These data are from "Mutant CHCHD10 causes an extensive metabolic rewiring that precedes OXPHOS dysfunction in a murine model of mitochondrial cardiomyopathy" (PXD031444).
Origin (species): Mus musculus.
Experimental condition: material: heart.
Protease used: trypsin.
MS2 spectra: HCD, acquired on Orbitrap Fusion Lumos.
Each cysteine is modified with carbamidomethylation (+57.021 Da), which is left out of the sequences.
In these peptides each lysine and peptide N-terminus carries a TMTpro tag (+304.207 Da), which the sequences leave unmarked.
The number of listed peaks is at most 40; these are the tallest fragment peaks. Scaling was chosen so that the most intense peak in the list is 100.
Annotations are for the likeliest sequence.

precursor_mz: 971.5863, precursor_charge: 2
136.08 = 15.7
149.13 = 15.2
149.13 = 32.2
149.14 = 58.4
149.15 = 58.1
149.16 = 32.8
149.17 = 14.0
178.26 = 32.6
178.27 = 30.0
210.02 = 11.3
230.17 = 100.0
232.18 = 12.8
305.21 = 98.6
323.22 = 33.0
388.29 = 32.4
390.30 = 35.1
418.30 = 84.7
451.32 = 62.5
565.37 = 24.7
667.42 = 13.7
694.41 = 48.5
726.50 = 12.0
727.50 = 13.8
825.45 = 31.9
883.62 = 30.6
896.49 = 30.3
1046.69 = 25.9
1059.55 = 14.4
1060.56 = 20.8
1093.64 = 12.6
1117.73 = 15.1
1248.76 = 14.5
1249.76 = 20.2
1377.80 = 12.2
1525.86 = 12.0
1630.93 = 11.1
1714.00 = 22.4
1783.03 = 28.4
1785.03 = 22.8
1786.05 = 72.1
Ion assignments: intact tag = 305.21 | b1 = 418.30 | y1 = 451.32 | b3 = 694.41 | a1 = 390.30 | b4 = 825.45 | y2 = 883.62 | b5 = 896.49 | y3 = 1046.69 | b2 = 565.37 | y5 iso1 = 1249.76 | immonium Y = 136.08 | y4 = 1117.73 | y5 = 1248.76 | b6 = 1059.55 | y6 = 1377.80
Possible sequences: {"LFEMAYKK": 0.99}
Modifications: only the fixed ones
Chemical formula: C73[13C]21H151N13[15N]6O21S
Monoisotopic mass: 1941.1579 Da
Precursor mass error: +0.1 ppm
Matched intensity: 44%
Backbone bonds with an ion: 7 of 7
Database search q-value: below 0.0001
Order taken from the database: none